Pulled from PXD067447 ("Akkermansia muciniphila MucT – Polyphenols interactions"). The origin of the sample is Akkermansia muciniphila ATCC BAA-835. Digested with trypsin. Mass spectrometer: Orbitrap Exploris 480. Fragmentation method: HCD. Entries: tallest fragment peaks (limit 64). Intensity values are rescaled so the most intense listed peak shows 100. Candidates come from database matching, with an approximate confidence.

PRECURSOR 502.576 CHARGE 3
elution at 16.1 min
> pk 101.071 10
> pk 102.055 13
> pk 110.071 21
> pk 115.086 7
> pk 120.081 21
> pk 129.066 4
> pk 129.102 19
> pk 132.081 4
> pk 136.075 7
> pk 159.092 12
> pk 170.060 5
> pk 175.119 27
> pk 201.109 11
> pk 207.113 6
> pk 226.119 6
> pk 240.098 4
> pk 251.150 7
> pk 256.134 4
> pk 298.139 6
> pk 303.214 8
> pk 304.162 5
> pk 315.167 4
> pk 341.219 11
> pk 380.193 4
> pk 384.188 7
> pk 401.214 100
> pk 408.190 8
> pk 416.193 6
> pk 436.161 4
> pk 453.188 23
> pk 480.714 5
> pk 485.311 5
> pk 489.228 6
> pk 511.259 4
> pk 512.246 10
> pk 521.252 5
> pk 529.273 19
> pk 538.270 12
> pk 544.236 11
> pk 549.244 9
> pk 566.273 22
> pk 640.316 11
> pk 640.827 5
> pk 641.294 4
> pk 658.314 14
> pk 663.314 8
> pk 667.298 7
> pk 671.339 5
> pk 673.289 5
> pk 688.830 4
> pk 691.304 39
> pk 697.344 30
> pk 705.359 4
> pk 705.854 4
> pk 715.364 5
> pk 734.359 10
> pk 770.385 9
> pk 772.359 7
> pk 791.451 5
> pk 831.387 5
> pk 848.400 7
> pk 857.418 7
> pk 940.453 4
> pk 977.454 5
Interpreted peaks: y1 +R 175.119; y2 +E 304.162; y3 +P 401.214; y3^2 201.109; y4 +Q 529.273; y5 +E 658.314; y6 +N 772.359; y8 +PA 940.453; b3 +WEH 453.188; b4 +L 566.273; b5 +P 663.314; b6 +A 734.359; b7 +N 848.400; b8 +E 977.454; b8^2 489.228; y3-NH3 384.188; y4-H2O 511.259; y4-NH3 512.246; y4-H2O^2 256.134; y5-NH3 641.294; b7-NH3 831.387; b7-NH3^2 416.193; b8-NH3^2 480.714; internal QP 226.119; internal HL 251.150; internal EHL 380.193; imm Q 101.071; imm E 102.055; imm H 110.071; imm W 159.092
Proposed sequence: WEHLPANEQPER (confident, 99%)
Theoretical neutral mass: 1504.7059 Da | Intensity explained: 56% | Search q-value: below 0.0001 | Protein's organism: Akkermansia muciniphila | Observed mass: 1504.706 Da